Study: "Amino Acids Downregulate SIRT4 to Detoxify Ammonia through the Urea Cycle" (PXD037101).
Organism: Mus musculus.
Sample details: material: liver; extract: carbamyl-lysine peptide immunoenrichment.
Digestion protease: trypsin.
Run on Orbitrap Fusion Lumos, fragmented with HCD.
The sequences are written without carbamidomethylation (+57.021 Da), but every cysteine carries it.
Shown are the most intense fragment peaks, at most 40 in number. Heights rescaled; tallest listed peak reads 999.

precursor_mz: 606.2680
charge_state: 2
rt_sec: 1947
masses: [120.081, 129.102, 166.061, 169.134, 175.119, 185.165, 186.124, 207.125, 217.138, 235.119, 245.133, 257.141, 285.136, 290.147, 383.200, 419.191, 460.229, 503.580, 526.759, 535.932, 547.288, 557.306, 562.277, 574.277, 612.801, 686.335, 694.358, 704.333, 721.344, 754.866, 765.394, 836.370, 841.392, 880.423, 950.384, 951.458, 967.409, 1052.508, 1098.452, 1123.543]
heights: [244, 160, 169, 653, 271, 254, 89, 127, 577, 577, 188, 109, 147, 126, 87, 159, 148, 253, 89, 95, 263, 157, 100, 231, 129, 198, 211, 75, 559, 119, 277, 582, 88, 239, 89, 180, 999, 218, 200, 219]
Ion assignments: imm. F = 120.081, y1 = 175.119, a2 = 217.138, b2 = 245.133, y4 = 460.229, y5 = 574.277, y6 = 721.344, y7 = 836.370, y8-NH3 = 950.384, y8 = 967.409, y9 = 1098.452
Proposed peptide: LMMDFNGNNR
Est. probability: 99%
PTMs: none; Elemental formula: C49H78N16O16S2; Calculated monoisotopic mass: 1210.5223 Da; Intensity explained: 42%; Bond coverage: 7 of 9; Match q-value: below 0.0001; Protein's organism: Mus musculus; Order taken from the database: G7-N9
Probably co-isolated: VIPHFTATADAFKEDR/3 at m/z 606.64, with y2 = 290.147, y3 = 419.191, y4 = 547.288, y5 = 694.358, y6 = 765.394, y7 = 880.423, y8 = 951.458, y9 = 1052.508, y10 = 1123.543